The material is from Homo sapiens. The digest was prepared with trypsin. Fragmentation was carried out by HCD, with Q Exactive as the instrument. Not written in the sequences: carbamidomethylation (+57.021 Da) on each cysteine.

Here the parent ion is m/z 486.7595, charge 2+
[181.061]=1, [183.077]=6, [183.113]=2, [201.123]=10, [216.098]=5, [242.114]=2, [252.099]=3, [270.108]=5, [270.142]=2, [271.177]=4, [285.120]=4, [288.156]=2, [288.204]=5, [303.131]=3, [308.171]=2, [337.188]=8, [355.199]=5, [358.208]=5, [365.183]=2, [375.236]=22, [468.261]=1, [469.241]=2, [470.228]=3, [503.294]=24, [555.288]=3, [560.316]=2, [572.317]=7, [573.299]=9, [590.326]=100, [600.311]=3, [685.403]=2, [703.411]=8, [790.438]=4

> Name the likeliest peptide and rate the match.
1. [-17.0265]-QASLSQSIR	99%

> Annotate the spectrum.
590.326 y5+; 503.294 y4+; 375.236 y3+; 201.123 internal SL; 573.299 y5-NH3+; 703.411 y6+; 572.317 y5-H2O+; 183.077 b2+; 216.098 internal SQ; 270.108 b3+; 358.208 y3-NH3+; 288.204 y2+; 285.120 internal SQS-H2O; 271.177 y2-NH3+; 790.438 y7+; 470.228 b5+; 252.099 b3-H2O+; 303.131 internal SQS; 288.156 internal SLS; 685.403 y6-H2O+; 183.113 internal SL-H2O; 365.183 b4-H2O+; 242.114 a3+

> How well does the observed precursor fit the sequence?
+0.9 ppm, based on a calculated m/z of 486.7591.

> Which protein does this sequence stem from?
Inactive rhomboid protein 2 (RHBDF2, Q6PJF5), residues 111 to 119.

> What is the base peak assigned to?
You are looking at y5+ at m/z 590.326, which corresponds to the last 5 residues (SQSIR), charge 1+.

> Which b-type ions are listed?
b2, b3 and b5.